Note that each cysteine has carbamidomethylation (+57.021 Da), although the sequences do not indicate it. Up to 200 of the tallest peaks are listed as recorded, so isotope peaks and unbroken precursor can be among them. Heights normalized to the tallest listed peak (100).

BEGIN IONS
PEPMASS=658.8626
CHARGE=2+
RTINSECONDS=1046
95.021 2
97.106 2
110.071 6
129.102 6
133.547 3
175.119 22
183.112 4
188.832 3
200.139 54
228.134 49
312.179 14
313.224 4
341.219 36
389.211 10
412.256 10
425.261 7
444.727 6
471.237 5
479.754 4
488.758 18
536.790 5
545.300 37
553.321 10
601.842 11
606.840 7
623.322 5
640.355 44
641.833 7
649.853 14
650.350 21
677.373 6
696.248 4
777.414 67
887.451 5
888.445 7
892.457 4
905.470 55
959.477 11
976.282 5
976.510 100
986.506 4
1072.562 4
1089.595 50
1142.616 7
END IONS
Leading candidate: NLLAQHSQIHR, high
Modified residues: none
Calculated monoisotopic mass: 1315.7109 Da
Error: -0.2 ppm
Explained intensity: 93%
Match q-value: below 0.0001
Taxon: Toxoplasma gondii
Order not fixed by the main ion series: none
Fragment assignments: 110.071 H immonium | 175.119 y1 | 200.139 a2 | 228.134 b2 | 312.179 y2 | 313.224 a3 | 341.219 b3 | 389.211 y6++ | 412.256 b4 | 425.261 y3 | 444.727 y7-NH3++ | 479.754 y8-H2O++ | 488.758 y8++ | 536.790 y9-NH3++ | 545.300 y9++ | 553.321 y4 | 601.842 y10++ | 623.322 y5-NH3 | 640.355 y5 | 649.853 prec-H2O++ | 650.350 prec-NH3++ | 677.373 b6 | 777.414 y6 | 887.451 y7-H2O | 888.445 y7-NH3 | 892.457 b8 | 905.470 y7 | 959.477 y8-NH3 | 976.510 y8 | 1072.562 y9-NH3 | 1089.595 y9 | 1142.616 b10

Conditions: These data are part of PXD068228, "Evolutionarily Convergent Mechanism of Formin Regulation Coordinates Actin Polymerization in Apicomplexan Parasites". Sample organism: Toxoplasma gondii ME49. Experimental condition: strain: ME49; extract: in-gel tryptic digest. Cleaved with trypsin. Mass spectrometer: Orbitrap Eclipse.